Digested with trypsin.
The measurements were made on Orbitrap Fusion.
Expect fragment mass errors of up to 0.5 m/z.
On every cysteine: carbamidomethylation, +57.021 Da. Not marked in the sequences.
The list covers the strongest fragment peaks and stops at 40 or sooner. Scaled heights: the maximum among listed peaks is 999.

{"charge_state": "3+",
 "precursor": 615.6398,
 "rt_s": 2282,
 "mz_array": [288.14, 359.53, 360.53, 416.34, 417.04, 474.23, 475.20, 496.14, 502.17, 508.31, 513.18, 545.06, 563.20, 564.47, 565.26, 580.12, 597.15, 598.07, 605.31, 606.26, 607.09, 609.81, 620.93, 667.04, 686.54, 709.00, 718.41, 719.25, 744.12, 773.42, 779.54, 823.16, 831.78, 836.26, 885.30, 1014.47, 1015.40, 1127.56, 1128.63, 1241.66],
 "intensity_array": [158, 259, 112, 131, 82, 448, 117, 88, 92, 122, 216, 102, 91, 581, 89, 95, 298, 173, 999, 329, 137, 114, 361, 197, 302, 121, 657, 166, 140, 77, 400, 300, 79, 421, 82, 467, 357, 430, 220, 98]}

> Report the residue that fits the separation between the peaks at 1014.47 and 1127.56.
They sit 113.09 apart, and that matches leucine or isoleucine (L/I) (residue mass 113.08).

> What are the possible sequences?
AEVNVDEGAEIIMDAIR
How sure: 0.99

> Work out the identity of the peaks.
y2 288.14, y7²⁺ 416.34, y4 474.23, y4 13C 475.20, b5 513.18, y10²⁺ 545.06, b11²⁺ 564.47, y5 605.31, y5 13C 606.26, b12²⁺ 620.93, y12²⁺ 667.04, b13²⁺ 686.54, y6 718.41, y6 13C 719.25, b14²⁺ 744.12, y14²⁺ 773.42, b15²⁺ 779.54, y15²⁺ 823.16, b16²⁺ 836.26, b9 885.30, b10 1014.47, b10 13C 1015.40, b11 1127.56, b11 13C 1128.63

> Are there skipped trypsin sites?
No.

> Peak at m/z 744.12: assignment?
That's b14²⁺ at m/z 744.12, in other words the first 14 residues (AEVNVDEGAEIIMD), charge 2+.

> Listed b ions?
b5, b9, b10, b11, b12, b13, b14, b15 and b16.

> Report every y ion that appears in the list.
y2, y4, y5, y6, y7, y10, y12, y14 and y15.